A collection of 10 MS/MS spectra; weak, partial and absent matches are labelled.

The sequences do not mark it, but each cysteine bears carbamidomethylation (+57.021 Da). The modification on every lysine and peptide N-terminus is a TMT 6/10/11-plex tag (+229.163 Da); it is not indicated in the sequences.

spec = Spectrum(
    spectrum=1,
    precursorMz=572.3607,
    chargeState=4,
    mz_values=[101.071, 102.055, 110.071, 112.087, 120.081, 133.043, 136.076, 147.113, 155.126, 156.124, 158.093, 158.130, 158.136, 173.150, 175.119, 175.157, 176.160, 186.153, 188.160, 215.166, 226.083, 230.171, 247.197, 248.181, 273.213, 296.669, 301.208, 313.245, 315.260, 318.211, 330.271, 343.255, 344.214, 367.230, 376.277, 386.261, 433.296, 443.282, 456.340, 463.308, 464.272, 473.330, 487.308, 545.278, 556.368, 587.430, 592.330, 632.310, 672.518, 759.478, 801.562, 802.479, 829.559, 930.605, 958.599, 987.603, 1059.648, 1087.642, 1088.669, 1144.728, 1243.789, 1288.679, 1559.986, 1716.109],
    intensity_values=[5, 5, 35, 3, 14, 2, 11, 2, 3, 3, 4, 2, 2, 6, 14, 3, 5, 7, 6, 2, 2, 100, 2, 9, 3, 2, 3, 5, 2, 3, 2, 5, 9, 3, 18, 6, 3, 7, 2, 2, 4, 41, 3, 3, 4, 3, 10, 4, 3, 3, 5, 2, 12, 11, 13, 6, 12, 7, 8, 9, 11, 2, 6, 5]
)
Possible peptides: no confident match

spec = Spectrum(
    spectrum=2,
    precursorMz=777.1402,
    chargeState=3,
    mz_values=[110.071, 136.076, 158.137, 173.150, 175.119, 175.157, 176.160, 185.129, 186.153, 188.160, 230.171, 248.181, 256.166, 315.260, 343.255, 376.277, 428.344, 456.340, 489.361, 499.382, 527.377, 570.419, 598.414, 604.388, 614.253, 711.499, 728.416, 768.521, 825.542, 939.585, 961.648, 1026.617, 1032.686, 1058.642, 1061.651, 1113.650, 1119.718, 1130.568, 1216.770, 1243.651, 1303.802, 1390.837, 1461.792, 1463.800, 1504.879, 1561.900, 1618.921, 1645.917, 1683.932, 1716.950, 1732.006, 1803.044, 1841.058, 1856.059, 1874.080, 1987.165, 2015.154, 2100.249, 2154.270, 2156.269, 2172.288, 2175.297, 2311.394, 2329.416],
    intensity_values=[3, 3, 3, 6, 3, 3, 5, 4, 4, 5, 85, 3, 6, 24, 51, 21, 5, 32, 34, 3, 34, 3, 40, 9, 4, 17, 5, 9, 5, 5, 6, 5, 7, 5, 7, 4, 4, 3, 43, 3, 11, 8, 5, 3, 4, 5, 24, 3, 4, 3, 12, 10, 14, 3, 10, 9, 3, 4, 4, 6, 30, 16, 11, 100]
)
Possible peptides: no peptide assigned

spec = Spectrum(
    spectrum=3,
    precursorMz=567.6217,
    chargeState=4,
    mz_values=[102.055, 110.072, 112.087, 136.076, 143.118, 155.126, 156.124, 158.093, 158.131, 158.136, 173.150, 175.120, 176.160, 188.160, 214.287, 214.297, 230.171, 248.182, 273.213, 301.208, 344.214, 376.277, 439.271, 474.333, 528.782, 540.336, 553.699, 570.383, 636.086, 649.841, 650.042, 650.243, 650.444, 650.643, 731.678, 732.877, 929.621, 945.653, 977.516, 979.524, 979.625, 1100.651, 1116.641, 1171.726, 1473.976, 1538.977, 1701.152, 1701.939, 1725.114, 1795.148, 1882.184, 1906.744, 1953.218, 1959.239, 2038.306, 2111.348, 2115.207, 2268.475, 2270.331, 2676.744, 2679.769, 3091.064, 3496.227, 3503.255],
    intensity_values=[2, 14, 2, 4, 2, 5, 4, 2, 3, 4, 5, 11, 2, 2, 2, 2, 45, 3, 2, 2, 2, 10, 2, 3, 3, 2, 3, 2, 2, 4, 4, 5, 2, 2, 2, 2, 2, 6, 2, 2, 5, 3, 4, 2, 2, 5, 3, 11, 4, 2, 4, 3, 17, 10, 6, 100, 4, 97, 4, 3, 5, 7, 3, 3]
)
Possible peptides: no reliable match

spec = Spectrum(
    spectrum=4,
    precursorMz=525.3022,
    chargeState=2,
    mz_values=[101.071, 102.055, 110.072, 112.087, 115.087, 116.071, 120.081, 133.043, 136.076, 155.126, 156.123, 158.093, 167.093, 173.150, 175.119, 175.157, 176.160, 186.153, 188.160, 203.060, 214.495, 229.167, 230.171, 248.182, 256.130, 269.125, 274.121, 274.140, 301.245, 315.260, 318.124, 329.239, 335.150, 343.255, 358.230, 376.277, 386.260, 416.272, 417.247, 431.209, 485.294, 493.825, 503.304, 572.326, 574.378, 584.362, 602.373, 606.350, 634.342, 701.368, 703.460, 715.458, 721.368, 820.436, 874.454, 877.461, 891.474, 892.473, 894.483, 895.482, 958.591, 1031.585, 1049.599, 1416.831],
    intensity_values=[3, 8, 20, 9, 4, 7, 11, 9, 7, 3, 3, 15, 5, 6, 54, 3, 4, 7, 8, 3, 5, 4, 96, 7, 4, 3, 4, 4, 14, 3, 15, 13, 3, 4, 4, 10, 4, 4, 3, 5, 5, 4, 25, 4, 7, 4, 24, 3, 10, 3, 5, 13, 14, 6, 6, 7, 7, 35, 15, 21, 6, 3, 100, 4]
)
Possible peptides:
1. VSSVLCR (fairly high)
Chemical formula: C41[13C]4H81N12[15N]O13S; Intensity explained: 61%; Bonds covered: 6 of 6
Peak annotations: y_1 = 175.119, y_2 = 335.150, y_5 = 634.342, y_6 = 721.368, b_1 = 329.239, b_2 = 416.272, b_3 = 503.304, b_4 = 602.373, b_5 = 715.458, y_1-17 = 158.093, y_2-17 = 318.124, y_3-17 = 431.209, b_3-18 = 485.294, b_4-18 = 584.362, a_1 = 301.245, a_4 = 574.378, p = 1049.599, SSV-18 internal = 256.130, SSV internal = 274.140, immonium R-17 = 112.087, immonium C(cam) = 133.043, whole tag = 230.171

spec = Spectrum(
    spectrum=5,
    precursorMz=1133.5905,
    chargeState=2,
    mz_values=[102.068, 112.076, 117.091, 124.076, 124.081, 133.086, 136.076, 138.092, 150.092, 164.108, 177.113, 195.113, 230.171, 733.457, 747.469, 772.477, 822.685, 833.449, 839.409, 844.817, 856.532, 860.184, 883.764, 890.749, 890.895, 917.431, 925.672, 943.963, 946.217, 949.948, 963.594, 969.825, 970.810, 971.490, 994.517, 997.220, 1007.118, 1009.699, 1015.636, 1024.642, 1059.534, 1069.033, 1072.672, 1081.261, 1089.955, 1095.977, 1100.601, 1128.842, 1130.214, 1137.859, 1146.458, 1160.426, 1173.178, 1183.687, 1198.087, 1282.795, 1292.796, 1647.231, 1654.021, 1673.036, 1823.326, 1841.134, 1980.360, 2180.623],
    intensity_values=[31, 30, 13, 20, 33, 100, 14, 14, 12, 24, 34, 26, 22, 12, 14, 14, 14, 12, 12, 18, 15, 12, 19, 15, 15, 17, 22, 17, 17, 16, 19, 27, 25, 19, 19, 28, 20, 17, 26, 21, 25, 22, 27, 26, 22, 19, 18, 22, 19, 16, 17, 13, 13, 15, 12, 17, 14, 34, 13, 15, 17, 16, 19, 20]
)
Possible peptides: unassigned

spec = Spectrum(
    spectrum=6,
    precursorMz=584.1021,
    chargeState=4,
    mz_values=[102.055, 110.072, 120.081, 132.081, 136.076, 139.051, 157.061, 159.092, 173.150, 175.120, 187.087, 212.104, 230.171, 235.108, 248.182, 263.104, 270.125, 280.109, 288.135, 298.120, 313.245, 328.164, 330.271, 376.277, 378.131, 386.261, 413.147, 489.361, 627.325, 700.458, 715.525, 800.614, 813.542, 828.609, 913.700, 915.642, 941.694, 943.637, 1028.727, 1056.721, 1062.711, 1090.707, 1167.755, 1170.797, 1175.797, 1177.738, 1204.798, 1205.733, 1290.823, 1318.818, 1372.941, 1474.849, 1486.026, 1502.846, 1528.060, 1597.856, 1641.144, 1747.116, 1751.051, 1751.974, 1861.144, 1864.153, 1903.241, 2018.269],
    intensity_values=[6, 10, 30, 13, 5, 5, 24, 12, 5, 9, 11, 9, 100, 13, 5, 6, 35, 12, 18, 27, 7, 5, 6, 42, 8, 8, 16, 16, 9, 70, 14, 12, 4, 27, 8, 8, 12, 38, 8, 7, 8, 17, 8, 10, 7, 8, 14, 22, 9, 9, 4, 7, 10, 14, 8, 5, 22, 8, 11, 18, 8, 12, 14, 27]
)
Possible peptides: unknown

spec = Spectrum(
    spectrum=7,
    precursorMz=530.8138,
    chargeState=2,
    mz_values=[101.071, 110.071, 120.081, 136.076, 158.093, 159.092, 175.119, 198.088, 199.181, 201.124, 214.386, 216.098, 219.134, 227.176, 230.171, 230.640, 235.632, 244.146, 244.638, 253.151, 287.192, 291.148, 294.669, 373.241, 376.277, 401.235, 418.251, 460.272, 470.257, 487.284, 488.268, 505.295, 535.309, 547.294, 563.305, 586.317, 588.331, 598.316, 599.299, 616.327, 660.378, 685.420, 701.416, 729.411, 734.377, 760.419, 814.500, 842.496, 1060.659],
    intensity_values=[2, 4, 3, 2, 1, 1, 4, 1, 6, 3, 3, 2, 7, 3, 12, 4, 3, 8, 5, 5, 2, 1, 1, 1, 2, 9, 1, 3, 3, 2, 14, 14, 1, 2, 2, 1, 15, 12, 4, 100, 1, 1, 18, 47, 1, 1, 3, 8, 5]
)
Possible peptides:
1. GNSQLLLS (medium)
Peak annotations: y_2 = 219.134, b_1 = 287.192, b_2 = 401.235, b_3 = 488.268, b_4 = 616.327, b_5 = 729.411, b_6 = 842.496, y_2-18 = 201.124, b_3-18 = 470.257, b_4-18 = 598.316, b_4-17 = 599.299, a_2 = 373.241, a_3 = 460.272, a_4 = 588.331, a_5 = 701.416, a_6 = 814.500, SQ-18 internal = 198.088, LL-28 internal = 199.181, SQ internal = 216.098, LL internal = 227.176, immonium Q = 101.071, whole tag = 230.171

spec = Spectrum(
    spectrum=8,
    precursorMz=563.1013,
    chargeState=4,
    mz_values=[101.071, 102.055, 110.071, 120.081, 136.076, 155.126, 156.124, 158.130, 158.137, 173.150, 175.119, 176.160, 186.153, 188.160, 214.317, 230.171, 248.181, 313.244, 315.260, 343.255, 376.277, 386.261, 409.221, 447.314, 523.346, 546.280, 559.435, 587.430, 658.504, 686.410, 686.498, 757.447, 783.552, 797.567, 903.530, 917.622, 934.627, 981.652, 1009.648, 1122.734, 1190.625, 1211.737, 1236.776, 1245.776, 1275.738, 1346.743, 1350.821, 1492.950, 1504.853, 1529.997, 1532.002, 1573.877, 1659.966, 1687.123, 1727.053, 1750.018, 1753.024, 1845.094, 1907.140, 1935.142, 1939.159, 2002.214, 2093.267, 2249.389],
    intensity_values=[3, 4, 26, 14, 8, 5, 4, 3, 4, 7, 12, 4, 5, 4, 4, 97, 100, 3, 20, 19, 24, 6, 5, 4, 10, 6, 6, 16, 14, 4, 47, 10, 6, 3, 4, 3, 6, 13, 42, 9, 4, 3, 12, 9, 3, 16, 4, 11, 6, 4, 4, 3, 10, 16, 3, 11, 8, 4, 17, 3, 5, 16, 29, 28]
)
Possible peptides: no reliable match

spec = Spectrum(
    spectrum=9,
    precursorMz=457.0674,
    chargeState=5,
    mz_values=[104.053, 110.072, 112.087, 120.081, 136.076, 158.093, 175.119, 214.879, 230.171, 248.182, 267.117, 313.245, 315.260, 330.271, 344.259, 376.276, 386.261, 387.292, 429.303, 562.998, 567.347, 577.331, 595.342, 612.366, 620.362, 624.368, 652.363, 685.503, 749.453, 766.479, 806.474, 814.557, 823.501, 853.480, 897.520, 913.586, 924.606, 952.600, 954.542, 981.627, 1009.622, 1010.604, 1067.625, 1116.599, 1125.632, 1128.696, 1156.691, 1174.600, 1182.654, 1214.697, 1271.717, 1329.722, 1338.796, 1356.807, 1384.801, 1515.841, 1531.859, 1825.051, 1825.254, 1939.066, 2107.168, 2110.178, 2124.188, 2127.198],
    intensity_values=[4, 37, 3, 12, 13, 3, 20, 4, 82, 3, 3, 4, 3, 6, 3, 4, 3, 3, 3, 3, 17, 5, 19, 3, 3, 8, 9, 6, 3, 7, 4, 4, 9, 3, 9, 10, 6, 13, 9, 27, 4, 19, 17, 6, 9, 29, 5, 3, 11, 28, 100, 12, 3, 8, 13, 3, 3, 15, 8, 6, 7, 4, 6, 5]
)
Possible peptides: unidentified

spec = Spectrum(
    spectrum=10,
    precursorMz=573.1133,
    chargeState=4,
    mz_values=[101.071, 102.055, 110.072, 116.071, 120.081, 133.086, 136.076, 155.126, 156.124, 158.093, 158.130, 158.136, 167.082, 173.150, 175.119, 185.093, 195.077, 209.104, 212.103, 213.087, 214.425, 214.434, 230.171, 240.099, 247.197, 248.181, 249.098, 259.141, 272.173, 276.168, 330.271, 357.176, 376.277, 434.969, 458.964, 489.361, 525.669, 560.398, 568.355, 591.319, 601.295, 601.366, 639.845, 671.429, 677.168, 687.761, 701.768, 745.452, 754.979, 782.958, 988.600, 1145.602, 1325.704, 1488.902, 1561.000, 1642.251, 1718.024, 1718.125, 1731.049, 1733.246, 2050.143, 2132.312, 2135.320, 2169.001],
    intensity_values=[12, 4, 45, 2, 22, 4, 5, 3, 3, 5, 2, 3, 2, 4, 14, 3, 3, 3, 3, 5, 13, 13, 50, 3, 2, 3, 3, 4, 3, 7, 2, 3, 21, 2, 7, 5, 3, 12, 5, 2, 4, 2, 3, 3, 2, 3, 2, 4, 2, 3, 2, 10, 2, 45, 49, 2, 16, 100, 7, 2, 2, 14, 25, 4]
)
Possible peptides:
1. SGKLKGDDLQAIK (medium)
Peak annotations: y_1 = 376.277, y_2 = 489.361, y_3 = 560.398, b_8 = 1488.902, y_4-17 = 671.429, immonium Q = 101.071, whole tag = 230.171

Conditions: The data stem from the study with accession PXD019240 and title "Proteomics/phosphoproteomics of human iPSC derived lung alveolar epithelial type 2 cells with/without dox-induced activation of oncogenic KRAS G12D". The sample material stems from Homo sapiens. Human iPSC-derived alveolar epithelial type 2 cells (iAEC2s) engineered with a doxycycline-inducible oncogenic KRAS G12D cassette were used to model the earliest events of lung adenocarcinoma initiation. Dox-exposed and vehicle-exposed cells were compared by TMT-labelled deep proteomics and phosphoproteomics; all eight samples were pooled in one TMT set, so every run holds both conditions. The digestion used trypsin. Spectrometer: Q Exactive HF-X. The software merged each recognised isotope cluster into one peak at charge 1.